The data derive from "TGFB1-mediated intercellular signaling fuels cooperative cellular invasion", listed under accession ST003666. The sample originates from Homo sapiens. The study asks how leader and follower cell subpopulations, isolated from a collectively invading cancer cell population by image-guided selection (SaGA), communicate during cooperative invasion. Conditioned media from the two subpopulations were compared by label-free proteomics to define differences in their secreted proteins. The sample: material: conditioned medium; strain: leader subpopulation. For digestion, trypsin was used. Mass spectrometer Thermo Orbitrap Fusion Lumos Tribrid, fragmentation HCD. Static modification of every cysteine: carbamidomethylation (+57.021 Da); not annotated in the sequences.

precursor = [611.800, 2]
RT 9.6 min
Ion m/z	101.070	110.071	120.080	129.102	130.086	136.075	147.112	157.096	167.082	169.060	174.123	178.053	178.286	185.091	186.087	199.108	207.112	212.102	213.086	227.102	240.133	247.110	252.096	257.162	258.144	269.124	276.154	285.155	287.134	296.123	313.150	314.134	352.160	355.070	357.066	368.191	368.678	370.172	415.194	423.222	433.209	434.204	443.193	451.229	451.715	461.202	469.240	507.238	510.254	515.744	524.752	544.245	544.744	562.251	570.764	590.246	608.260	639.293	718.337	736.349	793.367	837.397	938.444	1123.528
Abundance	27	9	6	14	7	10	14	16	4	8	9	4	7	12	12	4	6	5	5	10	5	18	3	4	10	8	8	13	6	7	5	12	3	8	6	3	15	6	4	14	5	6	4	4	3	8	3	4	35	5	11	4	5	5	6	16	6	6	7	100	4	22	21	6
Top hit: VGQTTPESFEK (almost certain)
Modifications: none
Elemental formula: C53H83N13O20
Matched intensity: 69%
Backbone bonds with an ion: 10 of 10
From protein: A-kinase anchor protein 12 (AKAP12, Q02952)
Taxon: Homo sapiens
Neutral mass: 1221.585 Da
Explained peaks:
y1 147.112
y2 276.154
y3 423.222
y4 510.254
y5 639.293
y6 736.349
y6^2+ 368.678
y7 837.397
y8 938.444
y10 1123.528
b2 157.096
b3 285.155
y1-17 130.086
y2-18 258.144
y6-18 718.337
y9-18^2+ 524.752
b4-18 368.191
b5-18 469.240
a2 129.102
a3 257.162
GQ internal 186.087
TP internal 199.108
PE internal 227.102
GQT-18 internal 269.124
GQT internal 287.134
PES-18 internal 296.123
PES internal 314.134
PESF internal 461.202
PESFE internal 590.246
Q immonium 101.070
F immonium 120.080